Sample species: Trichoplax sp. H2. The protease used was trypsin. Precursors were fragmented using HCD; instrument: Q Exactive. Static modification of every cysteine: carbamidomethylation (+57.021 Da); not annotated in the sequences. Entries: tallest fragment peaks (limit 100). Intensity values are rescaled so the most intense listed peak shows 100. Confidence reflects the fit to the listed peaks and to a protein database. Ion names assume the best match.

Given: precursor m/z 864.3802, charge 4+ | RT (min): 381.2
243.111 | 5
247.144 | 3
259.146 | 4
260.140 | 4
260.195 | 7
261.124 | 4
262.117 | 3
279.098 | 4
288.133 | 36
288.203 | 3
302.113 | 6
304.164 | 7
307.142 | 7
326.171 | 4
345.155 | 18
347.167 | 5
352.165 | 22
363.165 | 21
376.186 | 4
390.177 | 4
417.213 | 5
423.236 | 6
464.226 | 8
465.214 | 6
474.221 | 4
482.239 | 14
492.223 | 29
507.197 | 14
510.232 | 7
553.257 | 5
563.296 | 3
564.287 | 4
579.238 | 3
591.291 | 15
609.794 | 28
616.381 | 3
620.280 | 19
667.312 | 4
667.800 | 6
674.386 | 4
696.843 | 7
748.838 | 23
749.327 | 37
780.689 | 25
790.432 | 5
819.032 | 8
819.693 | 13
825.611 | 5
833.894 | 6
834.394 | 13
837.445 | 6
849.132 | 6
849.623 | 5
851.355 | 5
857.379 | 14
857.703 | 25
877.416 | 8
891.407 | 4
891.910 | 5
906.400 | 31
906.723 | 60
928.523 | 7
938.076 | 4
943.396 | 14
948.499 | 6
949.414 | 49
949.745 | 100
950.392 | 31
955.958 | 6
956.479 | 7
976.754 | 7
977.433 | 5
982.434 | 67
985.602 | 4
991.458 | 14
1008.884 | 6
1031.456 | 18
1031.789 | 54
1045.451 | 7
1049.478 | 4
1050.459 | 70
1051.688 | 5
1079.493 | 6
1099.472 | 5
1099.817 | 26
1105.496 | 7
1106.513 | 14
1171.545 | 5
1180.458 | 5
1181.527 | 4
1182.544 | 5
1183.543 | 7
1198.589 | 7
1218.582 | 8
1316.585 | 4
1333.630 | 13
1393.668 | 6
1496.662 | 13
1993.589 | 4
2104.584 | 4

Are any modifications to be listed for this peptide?
No modification to report.

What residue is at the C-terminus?
R, that is, arginine.

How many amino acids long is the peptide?
It contains 30 residues.

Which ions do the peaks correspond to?
mz,ion
247.144,internal FV
279.098,internal YD
288.133,b(3)-H2O
304.164,internal GFV
345.155,b(4)-H2O
347.167,y(3)
352.165,internal FGF
363.165,b(4)
376.186,internal FVE
482.239,a(5)
492.223,b(5)-H2O
507.197,y(4)
510.232,b(5)
553.257,y(9)++
591.291,b(6)-H2O
609.794,y(10)++
620.280,y(5)
667.312,y(11)++
748.838,y(12)++
749.327,y(6)
780.689,y(20)+++
819.032,y(21)+++
833.894,y(14)++
857.379,y(22)+++
877.416,y(7)
891.407,y(15)++
891.910,y(15)++ iso1
906.400,y(23)+++
949.414,y(24)+++
949.745,y(24)+++ iso1
982.434,y(25)+++
991.458,y(8)
1031.456,y(26)+++
1031.789,y(26)+++ iso1
1050.459,y(27)+++
1099.472,y(28)+++
1105.496,y(9)
1218.582,y(10)
1316.585,y(11)-NH3
1333.630,y(11)
1496.662,y(12)

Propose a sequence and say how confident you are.
GTFGFVEFDDSRDAEDAVYDLNNKELCGDR 99%

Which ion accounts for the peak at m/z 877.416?
The ion y(7) accounts for m/z 877.416: the last 7 residues (KELCGDR), charge 1+.

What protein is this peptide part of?
RRM domain-containing protein (TRIADDRAFT_63986, B3S0L3, Trichoplax adhaerens), residues 35 to 64.

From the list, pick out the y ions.
y3, y4, y5, y6, y7, y8, y9, y10, y11, y12, y14, y15, y20, y21, y22, y23, y24, y25, y26, y27 and y28.